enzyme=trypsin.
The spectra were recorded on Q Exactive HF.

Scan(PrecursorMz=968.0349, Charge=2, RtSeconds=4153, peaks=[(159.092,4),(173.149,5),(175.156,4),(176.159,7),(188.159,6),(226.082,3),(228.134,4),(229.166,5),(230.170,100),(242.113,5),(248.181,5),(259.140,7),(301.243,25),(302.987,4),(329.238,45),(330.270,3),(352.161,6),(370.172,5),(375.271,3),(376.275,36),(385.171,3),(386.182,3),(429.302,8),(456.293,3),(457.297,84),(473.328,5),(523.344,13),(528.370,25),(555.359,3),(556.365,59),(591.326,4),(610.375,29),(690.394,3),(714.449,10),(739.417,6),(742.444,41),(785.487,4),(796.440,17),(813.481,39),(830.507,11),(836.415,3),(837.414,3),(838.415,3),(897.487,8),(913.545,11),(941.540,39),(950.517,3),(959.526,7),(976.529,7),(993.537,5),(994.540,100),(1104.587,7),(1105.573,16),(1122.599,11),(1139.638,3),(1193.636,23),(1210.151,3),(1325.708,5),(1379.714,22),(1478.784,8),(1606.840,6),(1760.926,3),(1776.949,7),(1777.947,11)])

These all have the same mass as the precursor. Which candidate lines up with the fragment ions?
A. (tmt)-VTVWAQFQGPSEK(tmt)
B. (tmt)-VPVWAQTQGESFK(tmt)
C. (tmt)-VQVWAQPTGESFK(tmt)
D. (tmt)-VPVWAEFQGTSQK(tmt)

C, that is, (tmt)-VQVWAQPTGESFK(tmt). How many b and y ions match? 3 for A, 9 for B, 20 for C and 3 for D.

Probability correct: 99%
Assigned peaks:
immonium W 159.092
int(QV) 228.134
intact tag 230.170
a1 301.243
b1 329.238
y1 376.275
int(PTGE) 385.171
int(WAQ) 386.182
a2 429.302
b2 457.297
y2 523.344
a3 528.370
b3 556.365
y3 610.375
a4 714.449
y4 739.417
b4 742.444
a5 785.487
y5 796.440
b5 813.481
y6 897.487
a6 913.545
b6 941.540
p-17(2+) 959.526
y7-18 976.529
y7 994.540
y8-18 1104.587
y8-17 1105.573
y8 1122.599
b8 1139.638
y9 1193.636
b10 1325.708
y10 1379.714
y11 1478.784
y12 1606.840